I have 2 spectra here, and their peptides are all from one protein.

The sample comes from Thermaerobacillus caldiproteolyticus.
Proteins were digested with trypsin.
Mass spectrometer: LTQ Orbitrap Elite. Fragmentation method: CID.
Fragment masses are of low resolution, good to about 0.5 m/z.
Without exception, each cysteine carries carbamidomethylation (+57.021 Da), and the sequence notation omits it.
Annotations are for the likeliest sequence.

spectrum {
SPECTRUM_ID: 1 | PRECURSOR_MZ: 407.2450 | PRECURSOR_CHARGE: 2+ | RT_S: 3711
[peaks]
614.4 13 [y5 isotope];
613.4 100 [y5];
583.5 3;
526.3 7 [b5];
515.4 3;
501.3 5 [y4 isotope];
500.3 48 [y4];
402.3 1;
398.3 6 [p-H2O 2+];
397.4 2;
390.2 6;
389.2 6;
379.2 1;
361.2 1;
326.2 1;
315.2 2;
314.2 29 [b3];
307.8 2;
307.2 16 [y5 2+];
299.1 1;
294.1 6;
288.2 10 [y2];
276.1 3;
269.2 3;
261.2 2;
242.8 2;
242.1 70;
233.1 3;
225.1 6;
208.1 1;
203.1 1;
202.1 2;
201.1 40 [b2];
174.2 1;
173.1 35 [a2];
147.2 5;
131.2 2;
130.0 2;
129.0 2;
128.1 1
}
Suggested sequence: TVLPDIR (prob. 0.85) / anything else (prob. 0.15)

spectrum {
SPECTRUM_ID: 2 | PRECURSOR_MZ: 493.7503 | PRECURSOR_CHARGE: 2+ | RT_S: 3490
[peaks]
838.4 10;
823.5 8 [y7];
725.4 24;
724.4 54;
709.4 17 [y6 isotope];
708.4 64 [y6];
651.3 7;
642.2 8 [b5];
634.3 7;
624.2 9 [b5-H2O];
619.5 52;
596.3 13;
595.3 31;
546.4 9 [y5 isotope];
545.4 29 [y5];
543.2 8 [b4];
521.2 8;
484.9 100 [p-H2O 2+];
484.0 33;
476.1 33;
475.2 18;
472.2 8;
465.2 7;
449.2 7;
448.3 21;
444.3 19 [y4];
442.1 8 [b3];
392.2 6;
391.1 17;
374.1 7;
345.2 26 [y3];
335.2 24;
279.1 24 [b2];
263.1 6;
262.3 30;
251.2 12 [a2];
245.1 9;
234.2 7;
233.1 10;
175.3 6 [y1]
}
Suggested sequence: YDYTVGIR (prob. 0.99)

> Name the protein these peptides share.
GMP synthase [glutamine-hydrolyzing] (guaA, A0A7V9ZA55).

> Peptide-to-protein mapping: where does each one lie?
TVLPDIR (436-442), YDYTVGIR (453-460).

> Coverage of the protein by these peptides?
15 of the 512 residues, or 3%.